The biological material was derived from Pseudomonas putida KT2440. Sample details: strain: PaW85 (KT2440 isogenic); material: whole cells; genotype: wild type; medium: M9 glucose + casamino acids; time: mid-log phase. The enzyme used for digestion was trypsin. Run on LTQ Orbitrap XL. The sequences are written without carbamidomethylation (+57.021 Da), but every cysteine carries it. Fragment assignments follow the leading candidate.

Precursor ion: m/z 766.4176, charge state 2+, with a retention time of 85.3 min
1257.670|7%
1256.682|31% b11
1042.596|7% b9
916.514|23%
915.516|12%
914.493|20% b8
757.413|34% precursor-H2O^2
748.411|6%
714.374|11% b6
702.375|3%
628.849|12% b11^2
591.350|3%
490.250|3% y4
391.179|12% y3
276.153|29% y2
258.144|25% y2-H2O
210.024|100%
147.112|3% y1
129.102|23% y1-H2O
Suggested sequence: SIERLDSIKVDEK
Probability correct: 75%
Competing matches: SIERLDSLKVDEK (25%)
Observed mass: 1530.821 Da